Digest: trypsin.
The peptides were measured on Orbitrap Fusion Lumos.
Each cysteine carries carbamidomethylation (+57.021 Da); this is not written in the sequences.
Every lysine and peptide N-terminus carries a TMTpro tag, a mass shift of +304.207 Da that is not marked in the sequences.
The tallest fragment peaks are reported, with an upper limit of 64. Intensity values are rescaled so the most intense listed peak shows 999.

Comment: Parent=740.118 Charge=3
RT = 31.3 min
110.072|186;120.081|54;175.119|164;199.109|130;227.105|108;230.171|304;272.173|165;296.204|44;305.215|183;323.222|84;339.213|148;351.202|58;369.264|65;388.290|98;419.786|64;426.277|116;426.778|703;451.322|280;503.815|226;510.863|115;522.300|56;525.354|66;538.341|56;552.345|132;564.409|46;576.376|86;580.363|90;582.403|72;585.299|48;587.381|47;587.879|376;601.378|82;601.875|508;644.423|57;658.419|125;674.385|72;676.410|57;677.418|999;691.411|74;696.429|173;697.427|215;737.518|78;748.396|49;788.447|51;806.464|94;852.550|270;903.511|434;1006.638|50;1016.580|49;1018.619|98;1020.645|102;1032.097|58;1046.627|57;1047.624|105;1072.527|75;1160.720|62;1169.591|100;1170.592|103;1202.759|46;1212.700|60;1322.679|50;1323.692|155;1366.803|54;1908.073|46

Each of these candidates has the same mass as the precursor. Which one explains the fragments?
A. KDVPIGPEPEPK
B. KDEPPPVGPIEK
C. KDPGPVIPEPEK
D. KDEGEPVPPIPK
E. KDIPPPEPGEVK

(C)

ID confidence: near certain, 99%
Interpreted peaks:
* 199.11 = int. PE-CO
* 227.11 = int. PE
* 305.22 = tag ion
* 339.21 = y3^2
* 351.20 = int. PGPV
* 369.26 = b1^2
* 426.78 = b2^2
* 451.32 = y1
* 503.82 = b4^2
* 552.35 = b5^2
* 580.36 = y2
* 601.88 = b6^2
* 658.42 = b7^2
* 677.42 = y3
* 737.52 = b1
* 788.45 = y4-H2O
* 806.46 = y4
* 852.55 = b2
* 903.51 = y5
* 1006.64 = b4
* 1202.76 = b6
* 1366.80 = y10